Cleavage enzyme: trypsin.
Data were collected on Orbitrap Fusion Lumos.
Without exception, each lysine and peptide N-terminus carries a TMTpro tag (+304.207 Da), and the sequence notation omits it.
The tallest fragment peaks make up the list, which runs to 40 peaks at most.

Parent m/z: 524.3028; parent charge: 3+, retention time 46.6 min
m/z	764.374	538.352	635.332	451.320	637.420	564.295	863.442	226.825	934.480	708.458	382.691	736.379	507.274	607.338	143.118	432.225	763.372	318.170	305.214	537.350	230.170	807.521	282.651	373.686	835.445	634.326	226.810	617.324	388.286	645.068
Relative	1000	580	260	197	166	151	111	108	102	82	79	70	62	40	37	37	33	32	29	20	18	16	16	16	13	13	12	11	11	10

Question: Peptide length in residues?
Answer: 10 residues.

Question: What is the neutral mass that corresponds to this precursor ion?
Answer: Taking the proton mass 1.00728 off the m/z and then multiplying by 3 gives 1569.887 Da.

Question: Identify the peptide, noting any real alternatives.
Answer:
* SDGAEVAVSK - 99%

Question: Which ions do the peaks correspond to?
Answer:
| m/z | ion |
|---|---|
| 451.320 | y1 |
| 538.352 | y2 |
| 637.420 | y3 |
| 708.458 | y4 |
| 807.521 | y5 |
| 507.274 | b2 |
| 564.295 | b3 |
| 635.332 | b4 |
| 764.374 | b5 |
| 863.442 | b6 |
| 934.480 | b7 |
| 617.324 | b4-H2O |
| 607.338 | a4 |
| 736.379 | a5 |
| 835.445 | a6 |
| 305.214 | intact tag |

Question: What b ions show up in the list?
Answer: b2, b3, b4, b5, b6 and b7.

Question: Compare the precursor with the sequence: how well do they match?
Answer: The theoretical value, m/z 524.3026, yields a relative error of +0.4 ppm.

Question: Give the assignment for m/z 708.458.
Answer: What appears at m/z 708.458 is y4, namely the last 4 residues (AVSK), charge 1+.